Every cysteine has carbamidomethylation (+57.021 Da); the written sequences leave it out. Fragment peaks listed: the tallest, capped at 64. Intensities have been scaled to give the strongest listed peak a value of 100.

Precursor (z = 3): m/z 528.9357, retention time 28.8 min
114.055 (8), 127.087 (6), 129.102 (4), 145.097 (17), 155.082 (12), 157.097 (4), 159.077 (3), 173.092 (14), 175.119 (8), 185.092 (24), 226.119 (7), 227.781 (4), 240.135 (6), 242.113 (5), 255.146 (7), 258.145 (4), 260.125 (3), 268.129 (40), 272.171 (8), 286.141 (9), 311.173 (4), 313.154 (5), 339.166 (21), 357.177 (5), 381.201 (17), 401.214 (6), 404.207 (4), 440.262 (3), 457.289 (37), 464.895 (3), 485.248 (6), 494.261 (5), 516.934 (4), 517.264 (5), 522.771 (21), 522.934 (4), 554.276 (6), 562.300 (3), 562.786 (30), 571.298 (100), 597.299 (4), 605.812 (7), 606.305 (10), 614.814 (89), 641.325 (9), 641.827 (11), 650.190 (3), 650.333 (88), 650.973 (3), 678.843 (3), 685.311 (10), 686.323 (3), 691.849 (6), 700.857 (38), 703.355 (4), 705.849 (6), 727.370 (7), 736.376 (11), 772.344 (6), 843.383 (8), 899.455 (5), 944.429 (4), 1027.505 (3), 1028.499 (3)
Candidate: (ac)-AATASPGAGRMDGKPR [0.99]
Modifications: acetylation on the N-terminus; Error: +0.9 ppm; Explained intensity: 85%; Bond coverage: 11 of 15; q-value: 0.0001; Species: Mus musculus; Order not shown by the fragments: A8-R10, M11-D12, G13-K14
What each peak is:
- y11^2+, 571.30
- y12^2+, 614.81
- y13^2+, 650.33
- b3-H2O, 268.13
- y14^2+, 700.86
- y4, 457.29
- y11-NH3^2+, 562.79
- b2, 185.09
- y10^2+, 522.77
- b4-H2O, 339.17
- int AT-CO, 145.10
- int AT, 173.09
- int PG, 155.08
- y15^2+, 736.38
- y13-H2O^2+ M+1, 641.83
- y12-NH3^2+, 606.31
- y13-H2O^2+, 641.33
- b3, 286.14
- y1, 175.12
- y2, 272.17
- b1, 114.06
- y15-H2O^2+, 727.37
- int PGA, 226.12
- y12-H2O^2+, 605.81
- y2-NH3, 255.15
- b15^2+, 705.85
- int PG-CO, 127.09
- y14-H2O^2+, 691.85
- y8-NH3, 899.46
- b4, 357.18
- int SPG, 242.11
- y9^2+, 494.26
- a2, 157.10
- a3, 258.15
- y6, 703.36
- precursor-H2O^3+, 522.93
- y6-NH3, 686.32
- int TAS, 260.13
- y4-NH3, 440.26
- y10-NH3, 1027.51
- int AS, 159.08

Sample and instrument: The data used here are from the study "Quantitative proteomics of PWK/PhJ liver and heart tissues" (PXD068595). Sample from Mus musculus. Study of the PWK/PhJ mouse as a model of diet-induced steatohepatitis with cardiac dysfunction. Male and female mice housed at thermoneutral or room temperature were fed chow or Western diet, and liver and heart tissues were profiled by label-free proteomics. Recorded for this sample: strain: PWK/PhJ; material: heart. Digest: trypsin. MS/MS on Orbitrap Exploris 480, fragmentation by HCD.